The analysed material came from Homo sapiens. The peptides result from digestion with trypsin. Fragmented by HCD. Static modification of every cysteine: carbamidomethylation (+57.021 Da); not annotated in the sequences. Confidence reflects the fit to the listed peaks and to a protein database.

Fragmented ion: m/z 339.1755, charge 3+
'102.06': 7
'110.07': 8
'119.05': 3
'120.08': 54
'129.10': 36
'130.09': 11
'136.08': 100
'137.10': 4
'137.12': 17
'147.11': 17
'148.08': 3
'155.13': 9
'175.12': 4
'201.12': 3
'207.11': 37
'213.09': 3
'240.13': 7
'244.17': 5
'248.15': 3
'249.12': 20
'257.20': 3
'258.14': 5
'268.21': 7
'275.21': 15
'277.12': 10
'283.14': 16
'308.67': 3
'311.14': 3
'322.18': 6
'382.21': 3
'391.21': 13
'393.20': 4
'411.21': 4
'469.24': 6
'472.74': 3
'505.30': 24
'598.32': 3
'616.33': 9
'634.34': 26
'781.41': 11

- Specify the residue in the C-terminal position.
  K, that is, lysine.

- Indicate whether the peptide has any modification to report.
  No reportable modification.

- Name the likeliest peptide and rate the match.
  AYFETEKK
Reliability: 0.99

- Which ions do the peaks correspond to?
  - immonium E, 102.06
- immonium F, 120.08
- y1-H2O, 129.10
- y1-NH3, 130.09
- immonium Y, 136.08
- y1, 147.11
- a2, 207.11
- int. EK-H2O, 240.13
- int. FE-CO, 249.12
- y2-H2O, 257.20
- int. EK, 258.14
- y2, 275.21
- int. FE, 277.12
- int. YF-CO, 283.14
- y5-H2O++, 308.67
- int. YF, 311.14
- y6-H2O++, 382.21
- y6++, 391.21
- y7++, 472.74
- y4, 505.30
- y5-H2O, 616.33
- y5, 634.34
- y6, 781.41

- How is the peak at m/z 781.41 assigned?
  The peak at m/z 781.41 is the ion y6, which here means the last 6 residues (FETEKK), charge 1+.